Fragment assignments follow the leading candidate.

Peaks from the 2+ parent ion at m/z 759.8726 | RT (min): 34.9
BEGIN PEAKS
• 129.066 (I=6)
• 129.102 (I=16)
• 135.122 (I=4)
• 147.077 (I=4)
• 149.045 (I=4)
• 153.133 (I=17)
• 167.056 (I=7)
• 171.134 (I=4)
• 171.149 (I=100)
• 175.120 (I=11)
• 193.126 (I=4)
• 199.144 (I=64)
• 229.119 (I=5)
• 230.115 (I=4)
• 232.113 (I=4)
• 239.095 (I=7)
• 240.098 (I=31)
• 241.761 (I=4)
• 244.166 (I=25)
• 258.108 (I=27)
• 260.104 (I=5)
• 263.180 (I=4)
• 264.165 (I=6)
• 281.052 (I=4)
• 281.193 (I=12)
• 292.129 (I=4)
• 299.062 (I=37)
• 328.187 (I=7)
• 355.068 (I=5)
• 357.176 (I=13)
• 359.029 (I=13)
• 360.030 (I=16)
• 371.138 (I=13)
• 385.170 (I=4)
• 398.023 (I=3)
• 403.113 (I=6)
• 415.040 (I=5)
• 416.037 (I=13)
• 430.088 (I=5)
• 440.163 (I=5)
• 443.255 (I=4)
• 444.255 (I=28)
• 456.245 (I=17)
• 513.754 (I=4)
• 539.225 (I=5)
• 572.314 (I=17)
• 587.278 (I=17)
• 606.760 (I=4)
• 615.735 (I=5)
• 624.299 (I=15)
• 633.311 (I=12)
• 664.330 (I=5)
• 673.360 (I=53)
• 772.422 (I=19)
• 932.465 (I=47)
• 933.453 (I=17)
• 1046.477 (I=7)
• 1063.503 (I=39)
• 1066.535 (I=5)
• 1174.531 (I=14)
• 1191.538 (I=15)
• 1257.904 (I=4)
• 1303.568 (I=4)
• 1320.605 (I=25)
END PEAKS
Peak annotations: a2 at 171.149 | b2 at 199.144 | y5 at 673.360 | y7 at 932.465 | y8 at 1063.503 | int(EQ-H2O) at 240.098 | y3 at 444.255 | int(EQ) at 258.108 | y10 at 1320.605 | y6 at 772.422 | y4 at 572.314 | y1 at 153.133 | b4 at 456.245 | y9-NH3 at 1174.531 | int(VEQ) at 357.176 | y2 at 281.193 | b3 at 328.187 | y8-NH3 at 1046.477 | y2-NH3 at 264.165 | int(VE) at 229.119 | y10-NH3 at 1303.568 | int(QY) at 292.129 | int(TQ) at 230.115 | y1-H2O at 135.122 | y2-H2O at 263.180
Rank 1: VVEQMC[+57.0215]VTQYQK[+6.0201]
Confidence: almost certain
PTMs: carbamidomethylation on C6 and a heavy SILAC label on K12; Matched intensity: 62%; Bond coverage: 10 of 11; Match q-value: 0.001; Residues whose order the peaks leave open: none

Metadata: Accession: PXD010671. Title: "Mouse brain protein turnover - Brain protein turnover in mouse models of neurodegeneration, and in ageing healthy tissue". The sample material stems from Mus musculus. Sample details: medium: heavy lysine (13C6-lysine) diet. Proteolytic enzyme: trypsin. The fragmentation method was HCD, and the measurements were made on Q Exactive.